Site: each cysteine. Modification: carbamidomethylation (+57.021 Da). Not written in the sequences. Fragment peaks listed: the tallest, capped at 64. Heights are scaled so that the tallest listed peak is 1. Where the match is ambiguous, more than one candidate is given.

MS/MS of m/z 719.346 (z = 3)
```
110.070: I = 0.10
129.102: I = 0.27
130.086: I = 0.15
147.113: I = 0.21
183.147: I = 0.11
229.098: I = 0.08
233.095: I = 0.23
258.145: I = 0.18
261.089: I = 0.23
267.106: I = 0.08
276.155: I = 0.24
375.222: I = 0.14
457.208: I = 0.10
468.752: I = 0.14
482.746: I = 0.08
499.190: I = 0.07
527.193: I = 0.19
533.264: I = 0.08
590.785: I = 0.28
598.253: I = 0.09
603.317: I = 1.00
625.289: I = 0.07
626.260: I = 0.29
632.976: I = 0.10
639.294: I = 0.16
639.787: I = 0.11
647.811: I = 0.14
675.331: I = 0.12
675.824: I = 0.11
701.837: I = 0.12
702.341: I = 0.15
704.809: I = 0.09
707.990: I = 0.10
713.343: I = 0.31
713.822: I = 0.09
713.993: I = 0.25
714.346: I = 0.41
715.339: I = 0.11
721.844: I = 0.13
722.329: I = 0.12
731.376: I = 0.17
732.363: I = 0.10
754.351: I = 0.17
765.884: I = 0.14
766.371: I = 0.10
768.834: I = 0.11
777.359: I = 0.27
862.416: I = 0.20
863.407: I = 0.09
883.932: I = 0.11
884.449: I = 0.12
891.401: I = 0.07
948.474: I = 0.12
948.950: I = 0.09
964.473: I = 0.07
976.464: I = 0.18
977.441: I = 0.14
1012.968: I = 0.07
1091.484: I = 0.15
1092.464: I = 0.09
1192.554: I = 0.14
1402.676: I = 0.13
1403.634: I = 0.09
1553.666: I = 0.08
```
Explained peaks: 147.113: y1 +K, 276.155: y2 +E, 375.222: y3 +V, 603.317: y5 +PM, 731.376: y6 +Q, 862.416: y7 +M, 976.464: y8 +N, 1091.484: y9 +D, 1402.676: y12 +PLT, 701.837: y12^2, 765.884: y13^2 +K, 948.474: y16^2 +EHV, 261.089: b2 +ME, 527.193: b4 +EH, 626.260: b5 +V, 754.351: b6 +K, 482.746: b8^2 +PL, 533.264: b9^2 +T, 590.785: b10^2 +D, 647.811: b11^2 +N, 777.359: b13^2 +MQ, 891.401: b15^2 +PM, 129.102: y1-18, 130.086: y1-17, 258.145: y2-18, 714.346: y6-17, 639.294: b11-17^2, 704.809: b12-17^2, 768.834: b13-17^2, 233.095: a2, 229.098: internal PM, 267.106: internal EH, 457.208: internal PMVE, 110.070: imm. H, 702.341: y12^2 isotope
Top hit: MEEHVKPLTDNMQPMVEK
Conf.: 0.99
Mods: none
Formula: C91H150N24O30S3
Calculated mass: 2155.0112 Da
Matched intensity: 67%
Cleavages seen: 13 of 17
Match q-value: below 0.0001
From protein: Putative type-4 ice-structuring protein-like (LOC118291851, A0A2U9CZM5)
Protein positions: 86-103
Observed mass: 2155.016 Da
Order taken from the database: M1-E2, E3-H4, P7-L8, P14-M15

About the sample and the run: The biological material was derived from Scophthalmus maximus. Sample conditions: material: liver lipid droplets; time: 48 hours post-injection; treatment: PBS injection (control). enzyme=trypsin. Recorded with HCD fragmentation (instrument: Q Exactive HF).